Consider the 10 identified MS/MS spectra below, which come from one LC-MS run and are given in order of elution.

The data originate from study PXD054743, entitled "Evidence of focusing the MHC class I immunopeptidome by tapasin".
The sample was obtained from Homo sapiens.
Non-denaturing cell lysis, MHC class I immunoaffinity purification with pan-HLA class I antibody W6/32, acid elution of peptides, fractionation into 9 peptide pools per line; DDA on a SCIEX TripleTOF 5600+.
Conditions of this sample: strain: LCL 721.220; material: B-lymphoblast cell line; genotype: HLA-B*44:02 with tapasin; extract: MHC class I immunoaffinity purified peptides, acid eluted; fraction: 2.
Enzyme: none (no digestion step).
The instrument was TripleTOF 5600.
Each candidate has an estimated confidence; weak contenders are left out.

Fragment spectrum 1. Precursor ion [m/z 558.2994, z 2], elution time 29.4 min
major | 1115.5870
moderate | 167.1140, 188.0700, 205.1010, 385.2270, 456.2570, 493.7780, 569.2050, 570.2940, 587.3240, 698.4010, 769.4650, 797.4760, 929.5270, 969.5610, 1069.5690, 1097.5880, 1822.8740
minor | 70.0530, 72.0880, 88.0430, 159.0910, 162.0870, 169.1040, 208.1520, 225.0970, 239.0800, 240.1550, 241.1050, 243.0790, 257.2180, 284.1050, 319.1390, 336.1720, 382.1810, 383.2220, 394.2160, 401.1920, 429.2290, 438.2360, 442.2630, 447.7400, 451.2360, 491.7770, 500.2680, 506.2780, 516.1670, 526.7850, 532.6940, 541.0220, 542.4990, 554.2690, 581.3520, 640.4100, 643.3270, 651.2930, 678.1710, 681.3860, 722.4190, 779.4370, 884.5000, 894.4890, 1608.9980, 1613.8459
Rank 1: EVRANKVNW [confident, 99%]
Precursor mass error: -3.7 ppm; Bond coverage: 7 of 8; Taxon: Homo sapiens; Precursor neutral mass: 1114.584 Da
Assigned peaks: 205.10 y1; 319.14 y2; 493.78 y8^2; 385.23 b3; 456.26 b4; 570.29 b5; 698.40 b6; 797.48 b7; 401.19 y3-17; 643.33 y5-17; 779.44 b7-18; 894.49 b8-17; 447.74 b8-17^2; 159.09 immonium W

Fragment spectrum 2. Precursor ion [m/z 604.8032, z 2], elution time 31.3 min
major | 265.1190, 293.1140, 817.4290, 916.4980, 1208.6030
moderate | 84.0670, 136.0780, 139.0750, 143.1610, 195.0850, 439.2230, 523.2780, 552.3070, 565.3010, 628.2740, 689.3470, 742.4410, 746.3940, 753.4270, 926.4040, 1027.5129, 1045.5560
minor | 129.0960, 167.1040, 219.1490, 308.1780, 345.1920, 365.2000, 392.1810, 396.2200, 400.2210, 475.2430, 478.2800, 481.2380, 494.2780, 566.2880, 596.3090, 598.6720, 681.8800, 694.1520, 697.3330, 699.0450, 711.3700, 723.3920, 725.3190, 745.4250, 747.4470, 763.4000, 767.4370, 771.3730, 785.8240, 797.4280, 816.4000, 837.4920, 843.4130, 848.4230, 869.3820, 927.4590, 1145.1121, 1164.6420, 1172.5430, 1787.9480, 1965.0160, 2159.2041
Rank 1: YEVAGHLRTY [confident, 99%]
Precursor mass error: -5.6 ppm; Bond coverage: 8 of 9; Taxon: Homo sapiens; Precursor neutral mass: 1207.592 Da
Assigned peaks: 439.22 y3; 552.31 y4; 345.19 y5^2; 746.39 y6; 817.43 y7; 916.50 y8; 1045.56 y9; 523.28 y9^2; 293.11 b2; 392.18 b3; 1027.51 b9; 400.22 y7-18^2; 265.12 a2; 1208.60 parent; 136.08 immonium Y

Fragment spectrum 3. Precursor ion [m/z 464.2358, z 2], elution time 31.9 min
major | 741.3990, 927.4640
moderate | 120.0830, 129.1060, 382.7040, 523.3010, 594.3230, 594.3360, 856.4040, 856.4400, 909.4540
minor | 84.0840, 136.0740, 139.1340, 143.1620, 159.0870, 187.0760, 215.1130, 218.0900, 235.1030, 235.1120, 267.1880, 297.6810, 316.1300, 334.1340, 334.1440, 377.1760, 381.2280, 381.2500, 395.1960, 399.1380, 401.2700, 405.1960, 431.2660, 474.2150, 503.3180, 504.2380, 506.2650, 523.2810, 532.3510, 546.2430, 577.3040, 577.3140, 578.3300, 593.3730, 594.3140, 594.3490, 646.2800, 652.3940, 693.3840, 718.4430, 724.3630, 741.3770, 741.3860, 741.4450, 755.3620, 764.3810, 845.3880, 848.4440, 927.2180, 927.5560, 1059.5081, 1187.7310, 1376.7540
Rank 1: ADFAKRGY [confident, 99%]
Precursor mass error: -4.3 ppm; Bond coverage: 5 of 7; Taxon: Homo sapiens; Precursor neutral mass: 926.457 Da
Assigned peaks: 395.20 y3; 523.30 y4; 594.34 y5; 741.40 y6; 856.44 y7; 334.14 b3; 506.27 y4-17; 577.31 y5-17; 316.13 b3-18; 927.46 parent; 120.08 immonium F; 136.07 immonium Y

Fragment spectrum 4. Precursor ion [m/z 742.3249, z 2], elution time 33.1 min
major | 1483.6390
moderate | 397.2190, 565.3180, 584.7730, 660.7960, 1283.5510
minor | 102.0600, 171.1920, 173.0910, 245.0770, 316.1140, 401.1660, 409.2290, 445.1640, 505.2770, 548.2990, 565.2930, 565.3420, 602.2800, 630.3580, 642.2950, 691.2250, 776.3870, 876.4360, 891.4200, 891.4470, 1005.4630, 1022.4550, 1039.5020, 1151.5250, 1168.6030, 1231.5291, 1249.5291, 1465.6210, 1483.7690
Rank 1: AEDEMDLDRRAY [confident, 99%]
Precursor mass error: -3.8 ppm; Bond coverage: 6 of 11; Taxon: Homo sapiens; Precursor neutral mass: 1482.635 Da
Assigned peaks: 565.32 y4; 397.22 y6^2; 1039.50 y8; 584.77 y9^2; 1283.55 y10; 642.30 y10^2; 316.11 b3; 445.16 b4; 691.23 b6; 1231.53 b10; 548.30 y4-17; 891.42 y7-17; 1022.46 y8-17; 1151.53 y9-17; 173.09 a2; 1483.64 parent

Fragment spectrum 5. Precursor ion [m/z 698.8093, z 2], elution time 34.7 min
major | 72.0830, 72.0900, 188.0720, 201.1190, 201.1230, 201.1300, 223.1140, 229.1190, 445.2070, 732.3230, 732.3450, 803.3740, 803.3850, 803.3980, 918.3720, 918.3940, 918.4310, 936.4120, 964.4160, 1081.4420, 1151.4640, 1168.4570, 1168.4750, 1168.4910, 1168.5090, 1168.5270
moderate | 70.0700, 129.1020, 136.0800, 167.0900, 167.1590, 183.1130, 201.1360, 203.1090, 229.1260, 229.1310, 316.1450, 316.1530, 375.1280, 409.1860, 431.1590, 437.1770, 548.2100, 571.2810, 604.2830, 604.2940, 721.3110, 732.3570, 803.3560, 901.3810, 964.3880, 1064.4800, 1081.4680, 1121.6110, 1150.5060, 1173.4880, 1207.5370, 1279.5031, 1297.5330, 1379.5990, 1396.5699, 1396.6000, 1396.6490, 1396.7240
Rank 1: VESYDAQRNEW [confident, 99%]
Precursor mass error: -1.0 ppm; Bond coverage: 7 of 10; Taxon: Homo sapiens; Precursor neutral mass: 1395.604 Da
Assigned peaks: 604.28 y4; 732.35 y5; 803.37 y6; 918.39 y7; 1081.47 y8; 1168.51 y9; 1297.53 y10; 229.12 b2; 316.15 b3; 431.16 y3-17; 901.38 y7-17; 1150.51 y9-18; 1151.46 y9-17; 201.12 a2; 72.08 immonium V

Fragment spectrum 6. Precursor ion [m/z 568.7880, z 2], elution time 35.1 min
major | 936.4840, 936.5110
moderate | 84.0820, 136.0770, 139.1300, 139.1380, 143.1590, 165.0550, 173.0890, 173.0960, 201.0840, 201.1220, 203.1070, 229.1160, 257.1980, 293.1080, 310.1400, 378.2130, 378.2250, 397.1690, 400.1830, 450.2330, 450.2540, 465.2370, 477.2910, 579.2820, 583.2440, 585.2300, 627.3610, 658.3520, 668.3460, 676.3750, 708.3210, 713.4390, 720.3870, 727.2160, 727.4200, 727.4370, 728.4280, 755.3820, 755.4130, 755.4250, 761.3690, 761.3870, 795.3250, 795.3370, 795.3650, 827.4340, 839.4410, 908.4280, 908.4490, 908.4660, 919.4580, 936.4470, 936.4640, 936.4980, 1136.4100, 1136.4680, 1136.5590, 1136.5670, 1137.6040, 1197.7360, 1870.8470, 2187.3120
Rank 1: AEPYRPIQY [confident, 99%]
Precursor mass error: -4.2 ppm; Bond coverage: 4 of 8; Taxon: Homo sapiens; Precursor neutral mass: 1135.561 Da
Assigned peaks: 310.14 y2; 676.38 y5; 839.44 y6; 936.50 y7; 201.08 b2; 827.43 b7; 293.11 y2-17; 919.46 y7-17; 173.09 a2; 1136.57 parent; 136.08 immonium Y

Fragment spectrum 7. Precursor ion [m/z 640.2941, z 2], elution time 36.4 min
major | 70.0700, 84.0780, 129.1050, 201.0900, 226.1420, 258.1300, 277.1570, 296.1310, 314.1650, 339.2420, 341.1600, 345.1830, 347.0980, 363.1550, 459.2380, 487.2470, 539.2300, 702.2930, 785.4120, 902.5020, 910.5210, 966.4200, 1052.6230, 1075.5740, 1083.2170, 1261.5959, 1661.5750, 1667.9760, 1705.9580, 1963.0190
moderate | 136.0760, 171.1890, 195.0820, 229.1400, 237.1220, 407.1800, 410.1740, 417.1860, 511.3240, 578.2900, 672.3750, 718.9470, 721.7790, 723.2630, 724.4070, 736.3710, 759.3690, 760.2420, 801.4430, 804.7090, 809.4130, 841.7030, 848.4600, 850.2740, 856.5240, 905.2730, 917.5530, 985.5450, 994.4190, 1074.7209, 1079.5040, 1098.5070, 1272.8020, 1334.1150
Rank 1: AELYTYDKNY [probable, 90%]
Precursor mass error: -2.5 ppm; Bond coverage: 4 of 9; Taxon: Homo sapiens; Precursor neutral mass: 1278.574 Da
Assigned peaks: 966.42 y7; 1079.50 y8; 201.09 b2; 314.17 b3; 578.29 b5; 1098.51 b9; 136.08 immonium Y

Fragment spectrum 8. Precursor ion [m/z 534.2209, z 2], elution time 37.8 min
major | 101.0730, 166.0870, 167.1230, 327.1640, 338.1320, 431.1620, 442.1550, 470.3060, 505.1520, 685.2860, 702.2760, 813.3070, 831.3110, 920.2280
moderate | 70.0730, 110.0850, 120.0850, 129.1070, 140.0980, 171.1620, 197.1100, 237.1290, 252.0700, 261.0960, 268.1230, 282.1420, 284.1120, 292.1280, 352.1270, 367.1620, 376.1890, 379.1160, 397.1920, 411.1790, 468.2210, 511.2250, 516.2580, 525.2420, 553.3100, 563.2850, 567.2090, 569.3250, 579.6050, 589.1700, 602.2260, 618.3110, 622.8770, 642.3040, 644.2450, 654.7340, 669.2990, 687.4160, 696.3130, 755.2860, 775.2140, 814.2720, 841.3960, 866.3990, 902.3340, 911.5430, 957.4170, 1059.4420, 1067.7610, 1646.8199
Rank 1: MEDEPTQAF [probable, 90%]
Precursor mass error: -0.4 ppm; Bond coverage: 3 of 8; Taxon: Homo sapiens; Precursor neutral mass: 1066.427 Da
Assigned peaks: 166.09 y1; 563.29 y5; 505.15 b4; 831.31 b7; 813.31 b7-18

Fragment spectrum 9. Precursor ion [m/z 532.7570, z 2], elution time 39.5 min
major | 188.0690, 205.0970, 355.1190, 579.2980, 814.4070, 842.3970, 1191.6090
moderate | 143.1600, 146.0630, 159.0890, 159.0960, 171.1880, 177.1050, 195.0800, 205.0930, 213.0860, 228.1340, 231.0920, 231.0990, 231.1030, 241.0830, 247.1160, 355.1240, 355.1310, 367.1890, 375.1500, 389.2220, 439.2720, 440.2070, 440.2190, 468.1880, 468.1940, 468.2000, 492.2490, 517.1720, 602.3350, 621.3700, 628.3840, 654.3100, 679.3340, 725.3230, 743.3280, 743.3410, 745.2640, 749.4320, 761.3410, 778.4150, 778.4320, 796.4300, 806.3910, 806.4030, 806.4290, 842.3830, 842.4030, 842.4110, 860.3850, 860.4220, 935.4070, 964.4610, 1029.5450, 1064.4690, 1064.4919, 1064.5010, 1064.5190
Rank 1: EENLKM[Oxidation]VW [confident, 99%]
Precursor mass error: -1.3 ppm; Bond coverage: 4 of 7; Taxon: Homo sapiens; Precursor neutral mass: 1063.499 Da
Assigned peaks: 205.10 y1; 579.30 y4; 806.43 y6; 761.34 b6; 860.42 b7; 628.38 y5-64; 241.08 b2-18; 355.12 b3-18; 468.20 b4-18; 743.34 b6-18; 842.41 b7-18; 231.10 a2; 1064.52 parent; 389.22 int LKM[Oxidation]; 159.09 immonium W

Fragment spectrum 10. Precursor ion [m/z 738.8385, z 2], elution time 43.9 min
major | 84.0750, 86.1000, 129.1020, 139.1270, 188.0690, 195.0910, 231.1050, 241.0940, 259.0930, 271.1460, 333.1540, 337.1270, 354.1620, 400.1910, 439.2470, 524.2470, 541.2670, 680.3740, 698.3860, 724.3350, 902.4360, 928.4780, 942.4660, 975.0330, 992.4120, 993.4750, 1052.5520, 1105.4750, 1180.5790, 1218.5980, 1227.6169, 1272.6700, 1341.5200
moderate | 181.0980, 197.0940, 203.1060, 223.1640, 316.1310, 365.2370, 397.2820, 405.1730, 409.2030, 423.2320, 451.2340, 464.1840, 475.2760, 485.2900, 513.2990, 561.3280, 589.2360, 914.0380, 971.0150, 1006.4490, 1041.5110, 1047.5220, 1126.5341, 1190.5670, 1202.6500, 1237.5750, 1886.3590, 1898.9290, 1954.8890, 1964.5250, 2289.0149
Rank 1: EELLGRPM[Oxidation]DSQW [probable, 90%]
Precursor mass error: -6.1 ppm; Bond coverage: 5 of 11; Taxon: Homo sapiens; Precursor neutral mass: 1475.662 Da
Assigned peaks: 333.15 y2; 992.41 y8; 1218.60 y10; 259.09 b2; 698.39 b6; 942.47 b8; 316.13 y2-17; 1041.51 y9-64; 354.16 b3-18; 680.37 b6-18; 1126.53 b10-18